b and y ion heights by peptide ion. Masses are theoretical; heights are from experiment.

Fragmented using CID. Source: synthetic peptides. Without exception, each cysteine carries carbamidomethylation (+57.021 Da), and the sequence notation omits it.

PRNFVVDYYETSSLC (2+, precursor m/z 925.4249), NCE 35
292.133	7	y2
368.204	2	b3
379.165	3	y3
466.197	8	y4
567.244	7	y5
577.785	2	b9++
614.341	27	b5
642.306	8	b10++
692.830	7	b11++
696.287	10	y6
713.409	59	b6
736.346	11	b12++
779.862	16	b13++
828.436	100	b7
836.404	59	b14++
859.350	41	y7
876.898	22	y14++
991.500	34	b8
1022.414	24	y8
1137.440	8	y9
1154.563	40	b9
1236.509	1	y10
1283.605	40	b10
1384.653	16	b11
1471.685	16	b12
1558.717	6	b13
1671.801	13	b14

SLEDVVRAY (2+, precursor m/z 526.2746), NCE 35
182.081	24	y1
201.123	26	b2
253.118	30	y2
254.648	3	y4++
330.166	13	b3
400.219	9	b7++
409.219	57	y3
426.217	14	y7++
435.738	14	b8++
445.193	14	b4
482.759	2	y8++
508.288	100	y4
544.261	32	b5
607.356	16	y5
643.330	22	b6
722.383	38	y6
799.431	47	b7
851.426	63	y7
870.468	38	b8

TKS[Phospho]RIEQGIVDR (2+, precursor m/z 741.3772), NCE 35
290.146	6	y2
389.214	13	y3
397.148	2	b3
408.714	2	y7++
462.221	5	b7++
465.256	4	y8++
502.298	3	y4
543.307	100	y9++
547.274	3	b9++
553.249	15	b4
559.320	15	y5
626.806	58	y10++
654.321	6	b11++
666.333	31	b5
687.378	51	y6
690.853	9	y11++
795.376	14	b6
816.421	15	y7
923.435	5	b7
929.505	9	y8
980.456	6	b8
1085.606	4	y9
1093.540	2	b9
1192.609	5	b10
1252.604	4	y10
1307.635	52	b11

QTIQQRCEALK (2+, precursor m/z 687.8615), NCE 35
260.197	22	y2
331.234	33	y3
460.277	22	y4
516.766	11	y8++
558.267	44	b9++
573.308	100	y9++
614.809	67	b10++
620.307	11	y5
623.832	56	y10++
904.467	11	y7
1032.526	33	y8
1044.489	44	b8
1115.526	44	b9
1145.609	11	y9
1228.610	56	b10

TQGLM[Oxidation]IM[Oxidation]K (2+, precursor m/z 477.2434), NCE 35
147.113	3	y1
230.114	33	b2
287.135	4	b3
294.148	4	y2
400.219	3	b4
407.232	5	y3
426.720	7	y7++
547.254	1	b5
554.268	9	y4
660.339	9	b6
667.352	5	y5
724.373	100	y6
807.374	6	b7

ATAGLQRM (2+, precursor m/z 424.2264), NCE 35
150.058	5	y1
173.092	32	b2
301.151	14	b4
306.159	23	y2
338.184	86	y6++
349.701	23	b7++
388.708	23	y7++
434.218	73	y3
542.293	9	b6
547.302	23	y4
604.324	68	y5
675.361	100	y6
698.394	18	b7

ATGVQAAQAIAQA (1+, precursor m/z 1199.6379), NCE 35
457.241	1	b5
528.278	3	b6
599.315	5	b7
601.330	6	y6
672.367	4	y7
727.373	14	b8
743.405	2	y8
798.410	29	b9
871.463	8	y9
911.495	100	b10
982.532	67	b11
1110.590	100	b12

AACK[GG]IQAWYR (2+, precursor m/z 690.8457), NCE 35
303.112	10	b3
329.671	1	b5++
338.182	36	y2
418.724	2	y6++
429.219	3	b7++
522.258	2	b8++
524.262	48	y3
539.793	6	y7++
545.250	24	b4
595.299	64	y4
603.790	2	b9++
619.809	100	y8++
655.327	17	y9++
658.334	57	b5
723.357	71	y5
786.393	28	b6
836.441	46	y6
857.430	29	b7
1043.509	31	b8
1078.579	14	y7
1206.572	14	b9
1238.610	1	y8

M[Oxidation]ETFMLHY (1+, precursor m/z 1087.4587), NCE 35
319.140	8	y2
378.133	2	b3
432.224	9	y3
525.201	1	b4
563.265	6	y4
656.242	5	b5
710.333	4	y5
769.326	13	b6
811.381	12	y6
906.385	100	b7

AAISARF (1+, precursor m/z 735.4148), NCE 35
256.166	2	b3
322.187	4	y2
343.198	4	b4
393.224	7	y3
414.235	5	b5
480.257	5	y4
570.336	100	b6
593.341	6	y5
664.378	3	y6

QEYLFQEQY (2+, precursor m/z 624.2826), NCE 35
182.081	19	y1
258.108	20	b2
310.140	31	y2
421.172	41	b3
439.182	35	y3
534.256	96	b4
567.241	76	y4
681.324	72	b5
714.309	50	y5
809.383	100	b6
827.393	13	y6
938.425	43	b7
1066.484	56	b8